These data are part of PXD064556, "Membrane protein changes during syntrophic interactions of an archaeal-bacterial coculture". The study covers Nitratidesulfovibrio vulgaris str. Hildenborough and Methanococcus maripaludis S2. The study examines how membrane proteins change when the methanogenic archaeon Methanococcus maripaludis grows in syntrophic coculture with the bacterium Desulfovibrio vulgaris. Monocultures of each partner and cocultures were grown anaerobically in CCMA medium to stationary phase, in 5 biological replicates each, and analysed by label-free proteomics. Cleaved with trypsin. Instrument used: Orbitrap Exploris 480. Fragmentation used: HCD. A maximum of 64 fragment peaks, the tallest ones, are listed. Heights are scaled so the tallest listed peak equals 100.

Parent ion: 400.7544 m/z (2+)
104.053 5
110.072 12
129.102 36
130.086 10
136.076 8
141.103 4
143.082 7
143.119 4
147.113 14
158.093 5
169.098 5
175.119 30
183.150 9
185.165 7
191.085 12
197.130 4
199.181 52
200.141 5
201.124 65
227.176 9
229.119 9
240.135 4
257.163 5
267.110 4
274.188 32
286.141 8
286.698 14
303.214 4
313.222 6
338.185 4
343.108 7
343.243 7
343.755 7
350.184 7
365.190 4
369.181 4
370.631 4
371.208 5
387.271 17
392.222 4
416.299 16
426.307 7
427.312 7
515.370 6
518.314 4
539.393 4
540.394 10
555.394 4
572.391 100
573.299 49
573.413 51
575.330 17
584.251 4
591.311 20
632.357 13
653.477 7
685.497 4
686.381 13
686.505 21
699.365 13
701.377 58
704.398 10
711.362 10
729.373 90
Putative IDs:
- DIGVLKR (confidence 99%)
Theoretical neutral mass: 799.4916 Da | Explained intensity: 27% | Bond coverage: 6 of 6 | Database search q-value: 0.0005 | Protein match: Intermediate filament protein:ATP/GTP-binding site motif A (P-loop):AAA ATPase (MMP0676, Q6LZF3) | Protein positions: 122-128 | Protein's organism: Methanococcus maripaludis
Annotation: y(1)-NH3 = 158.093, y(1) = 175.119, a(2) = 201.124, b(2) = 229.119, b(3) = 286.141, y(5)^2 = 286.698, y(2) = 303.214, y(6)^2 = 343.243, y(3) = 416.299, y(4) = 515.370, y(5) = 572.391